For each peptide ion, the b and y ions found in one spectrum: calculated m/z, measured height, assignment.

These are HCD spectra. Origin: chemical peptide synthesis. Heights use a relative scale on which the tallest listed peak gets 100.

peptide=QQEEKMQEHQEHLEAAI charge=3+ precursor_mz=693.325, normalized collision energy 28
132.102 100 <y(1)> / 203.139 81 <y(2)> / 257.124 43 <b(2)> / 274.176 20 <y(3)> / 516.227 55 <b(8)^2>
652.815 18 <y(11)^2> / 774.345 41 <b(6)> / 781.836 55 <b(12)^2> / 838.378 29 <b(13)^2> / 902.404 78 <b(7)>
902.900 38 <b(14)^2> / 911.425 58 <y(15)^2> / 938.418 38 <b(15)^2> / 973.937 42 <b(16)^2> / 975.455 21 <y(16)^2>

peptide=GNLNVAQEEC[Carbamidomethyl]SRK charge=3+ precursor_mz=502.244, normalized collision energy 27
147.113 9 <y(1)> / 172.072 40 <b(2)> / 285.156 12 <b(3)> / 404.685 4 <y(6)^2> / 468.714 19 <y(7)^2>
504.232 90 <y(8)^2> / 550.277 6 <y(4)> / 553.767 74 <y(9)^2> / 610.788 100 <y(10)^2> / 667.330 69 <y(11)^2>
679.319 7 <y(5)> / 808.362 11 <y(6)> / 936.420 5 <y(7)> / 1007.457 7 <y(8)>

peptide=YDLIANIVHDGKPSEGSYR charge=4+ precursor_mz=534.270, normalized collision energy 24
175.119 1 <y(1)> / 279.098 44 <b(2)> / 392.182 17 <b(3)> / 398.185 10 <y(7)^2> / 411.527 3 <y(11)^3>
444.549 3 <y(12)^3> / 482.236 4 <y(4)> / 482.244 4 <y(13)^3> / 490.743 4 <y(9)^2> / 505.266 3 <b(4)>
520.258 9 <y(14)^3> / 543.938 100 <y(15)^3> / 548.257 3 <y(10)^2> / 576.303 2 <b(5)> / 581.632 73 <y(16)^3>
616.786 17 <y(11)^2> / 619.327 88 <y(17)^3> / 657.669 45 <y(18)^3> / 666.321 12 <y(12)^2> / 690.346 1 <b(6)>
722.863 4 <y(13)^2> / 779.884 8 <y(14)^2> / 795.363 8 <y(7)> / 803.430 1 <b(7)> / 815.403 25 <y(15)^2>
871.945 4 <y(16)^2>

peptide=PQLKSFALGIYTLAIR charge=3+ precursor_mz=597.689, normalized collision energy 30
175.119 17 <y(1)> / 226.119 17 <b(2)> / 288.203 3 <y(2)> / 339.203 5 <b(3)> / 359.240 18 <y(3)>
368.721 3 <y(6)^2> / 467.298 3 <b(4)> / 471.774 6 <b(9)^2> / 472.324 30 <y(4)> / 573.372 62 <y(5)>
736.435 100 <y(6)> / 772.435 10 <b(7)> / 849.519 13 <y(7)> / 885.519 10 <b(8)> / 906.541 59 <y(8)>
942.541 36 <b(9)> / 1019.625 4 <y(9)> / 1055.625 6 <b(10)> / 1237.730 3 <y(11)>

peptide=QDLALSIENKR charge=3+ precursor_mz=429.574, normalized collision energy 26
175.119 8 <y(1)> / 209.132 6 <y(3)^2> / 244.093 9 <b(2)> / 273.653 4 <y(4)^2> / 303.214 3 <y(2)>
330.195 20 <y(5)^2> / 357.177 3 <b(3)> / 373.711 91 <y(6)^2> / 417.257 22 <y(3)> / 428.214 3 <b(4)>
430.253 93 <y(7)^2> / 465.772 100 <y(8)^2> / 522.314 32 <y(9)^2> / 541.298 1 <b(5)> / 546.299 70 <y(4)>
556.801 1 <b(10)^2> / 579.828 14 <y(10)^2> / 628.330 2 <b(6)> / 659.383 25 <y(5)> / 746.416 54 <y(6)>
859.500 9 <y(7)> / 930.537 4 <y(8)>

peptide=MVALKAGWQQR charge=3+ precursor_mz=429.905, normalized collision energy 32
175.119 7 <y(1)> / 231.116 9 <b(2)> / 272.170 1 <b(5)^2> / 302.153 1 <b(3)> / 303.178 4 <y(2)>
309.161 1 <y(4)^2> / 373.191 1 <y(6)^2> / 431.236 8 <y(3)> / 437.238 38 <y(7)^2> / 493.780 9 <y(8)^2>
529.299 16 <y(9)^2> / 578.833 6 <y(10)^2> / 617.315 8 <y(4)> / 674.337 52 <y(5)> / 745.374 100 <y(6)>
873.469 28 <y(7)> / 986.553 4 <y(8)> / 1057.590 1 <y(9)>

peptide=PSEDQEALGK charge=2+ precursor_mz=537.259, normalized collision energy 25
147.113 32 <y(1)> / 185.092 62 <b(2)> / 204.134 52 <y(2)> / 314.135 12 <b(3)> / 317.218 15 <y(3)>
388.255 16 <y(4)> / 429.162 25 <b(4)> / 645.357 25 <y(6)> / 757.300 19 <b(7)> / 760.384 38 <y(7)>
870.384 17 <b(8)> / 889.426 67 <y(8)> / 976.458 100 <y(9)>

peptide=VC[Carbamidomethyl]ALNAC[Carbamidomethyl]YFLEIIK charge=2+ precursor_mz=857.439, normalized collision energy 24
147.113 33 <y(1)> / 260.106 85 <b(2)> / 260.197 63 <y(2)> / 331.143 100 <b(3)> / 373.281 35 <y(3)>
444.228 35 <b(4)> / 502.324 31 <y(4)> / 558.270 14 <b(5)> / 615.408 30 <y(5)> / 629.308 28 <b(6)>
762.476 31 <y(6)> / 807.905 28 <y(13)^2> / 925.539 35 <y(7)> / 1085.570 85 <y(8)> / 1156.607 92 <y(9)>
1270.650 98 <y(10)> / 1341.597 9 <b(11)> / 1383.734 32 <y(11)> / 1454.771 58 <y(12)>

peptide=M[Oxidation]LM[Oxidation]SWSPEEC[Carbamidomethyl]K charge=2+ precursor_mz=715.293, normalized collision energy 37
147.113 10 <y(1)> / 261.127 34 <b(2)> / 307.143 53 <y(2)> / 408.162 15 <b(3)> / 436.186 23 <y(3)>
495.194 3 <b(4)> / 565.229 8 <y(4)> / 662.281 100 <y(5)> / 749.313 49 <y(6)> / 935.393 13 <y(7)>
1022.425 24 <y(8)> / 1169.460 6 <y(9)>

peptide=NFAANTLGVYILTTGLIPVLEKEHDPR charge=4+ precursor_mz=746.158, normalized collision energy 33
175.119 8 <y(1)> / 262.119 13 <b(2)> / 272.172 100 <y(2)> / 333.156 10 <b(3)> / 404.193 3 <b(4)>
524.258 3 <y(4)> / 610.325 12 <y(10)^2> / 619.283 2 <b(6)> / 666.867 3 <y(11)^2> / 723.409 2 <y(12)^2>
732.367 1 <b(7)> / 751.920 6 <y(13)^2> / 781.395 3 <y(6)> / 789.389 4 <b(8)> / 802.444 5 <y(14)^2>
852.968 7 <y(15)^2> / 888.457 7 <b(9)> / 909.510 5 <y(16)^2> / 966.052 1 <y(17)^2> / 1047.583 3 <y(18)^2>
1051.521 5 <b(10)> / 1164.605 1 <b(11)> / 1219.643 26 <y(10)> / 1232.694 4 <y(22)^2> / 1332.727 6 <y(11)>

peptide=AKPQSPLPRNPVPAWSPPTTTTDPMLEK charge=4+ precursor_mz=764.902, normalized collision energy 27
147.113 6 <y(1)> / 200.139 7 <b(2)> / 276.155 4 <y(2)> / 389.239 2 <y(3)> / 485.281 2 <b(14)^3>
512.283 2 <b(5)> / 520.280 1 <y(4)> / 545.312 1 <b(10)^2> / 617.333 29 <y(5)> / 643.372 25 <b(12)^2>
665.832 100 <y(12)^2> / 709.348 9 <y(13)^2> / 727.417 17 <b(14)^2> / 732.360 5 <y(6)> / 746.712 2 <y(20)^3>
802.387 2 <y(14)^2> / 820.457 15 <b(15)^2> / 833.407 7 <y(7)> / 863.973 59 <b(16)^2> / 934.455 7 <y(8)>
1035.503 5 <y(9)> / 1136.550 3 <y(10)> / 1233.603 15 <y(11)> / 1285.738 4 <b(12)> / 1330.656 4 <y(12)>